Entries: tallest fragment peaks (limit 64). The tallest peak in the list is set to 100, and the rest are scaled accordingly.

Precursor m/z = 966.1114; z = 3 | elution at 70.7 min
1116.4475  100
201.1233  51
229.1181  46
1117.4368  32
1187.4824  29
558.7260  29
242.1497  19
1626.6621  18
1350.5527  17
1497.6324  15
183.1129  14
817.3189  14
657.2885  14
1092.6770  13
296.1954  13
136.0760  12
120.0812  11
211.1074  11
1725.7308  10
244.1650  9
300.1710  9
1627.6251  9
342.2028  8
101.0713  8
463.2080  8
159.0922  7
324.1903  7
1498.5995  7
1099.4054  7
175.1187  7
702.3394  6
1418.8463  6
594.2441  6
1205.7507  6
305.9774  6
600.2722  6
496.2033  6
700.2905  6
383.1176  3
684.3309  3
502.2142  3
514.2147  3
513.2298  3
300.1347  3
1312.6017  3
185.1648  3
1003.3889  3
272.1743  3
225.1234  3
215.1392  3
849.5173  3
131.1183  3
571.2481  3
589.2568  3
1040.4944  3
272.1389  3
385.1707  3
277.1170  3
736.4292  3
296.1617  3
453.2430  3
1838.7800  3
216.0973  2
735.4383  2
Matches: {"EVIQSDSLWLVEFYAPW(ox)C(cam)GHC(cam)QR": "70%", "EVIQSDSLWLVEFYAP(ox)WC(cam)GHC(cam)QR": "20%"}
From protein: Protein disulfide-isomerase A6 (PDIA6, Q15084); Species: Homo sapiens; Neutral mass: 2895.312 Da
Matched peaks (top candidate): 101.0713 -> imm Q | 120.0812 -> imm F | 136.0760 -> imm Y | 159.0922 -> imm W | 175.1187 -> y1 | 201.1233 -> a2 | 211.1074 -> b2-H2O | 216.0973 -> internal QS | 229.1181 -> b2 | 242.1497 -> internal IQ | 272.1389 -> internal PW(ox)-CO | 272.1743 -> internal LW-CO | 277.1170 -> internal EF | 300.1347 -> internal PW(ox) | 300.1710 -> internal LW | 324.1903 -> b3-H2O | 342.2028 -> b3 | 463.2080 -> y3 | 558.7260 -> y8^2+ | 594.2441 -> y9^2+ | 600.2722 -> y4 | 657.2885 -> y5 | 817.3189 -> y6 | 1040.4944 -> b9-H2O | 1116.4475 -> y8 | 1187.4824 -> y9 | 1350.5527 -> y10 | 1626.6621 -> y12 | 1725.7308 -> y13

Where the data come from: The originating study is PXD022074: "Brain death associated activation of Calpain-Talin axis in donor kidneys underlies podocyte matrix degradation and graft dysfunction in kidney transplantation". Source organism: Homo sapiens. Recorded for this sample: run type: fraction series; material: kidney cortex biopsy, pooled; fraction: gel slice 14. The proteins had been digested by trypsin. MS used: Q Exactive HF.